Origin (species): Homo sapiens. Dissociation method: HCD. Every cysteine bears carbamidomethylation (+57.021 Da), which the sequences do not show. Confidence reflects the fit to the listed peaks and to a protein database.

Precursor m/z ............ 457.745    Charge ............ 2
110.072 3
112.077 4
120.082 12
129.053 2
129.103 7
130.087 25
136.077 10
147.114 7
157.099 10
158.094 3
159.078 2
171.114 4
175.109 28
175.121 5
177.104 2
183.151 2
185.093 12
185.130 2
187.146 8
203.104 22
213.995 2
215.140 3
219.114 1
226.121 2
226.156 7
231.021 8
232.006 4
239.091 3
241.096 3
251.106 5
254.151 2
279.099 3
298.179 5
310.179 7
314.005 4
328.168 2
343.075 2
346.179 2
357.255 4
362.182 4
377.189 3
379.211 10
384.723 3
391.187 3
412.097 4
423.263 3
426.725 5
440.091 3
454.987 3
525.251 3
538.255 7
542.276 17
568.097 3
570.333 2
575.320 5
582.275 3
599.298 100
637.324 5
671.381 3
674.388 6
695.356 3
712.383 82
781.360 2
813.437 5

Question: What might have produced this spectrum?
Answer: TTIGYGFR (firm)

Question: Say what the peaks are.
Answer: y5 = 599.30, y6 = 712.38, a2 = 175.11, b2 = 203.10, y4 = 542.28, b2-H2O = 185.09, imm. F = 120.08, imm. Y = 136.08, y3 = 379.21, int(TI-CO) = 187.15, y1 = 175.12, y7 = 813.44, b3-H2O = 298.18, y3-NH3 = 362.18, int(IG) = 171.11, y5-NH3 = 582.28, y4-NH3 = 525.25, int(TI) = 215.14, y6-NH3 = 695.36, y1-NH3 = 158.09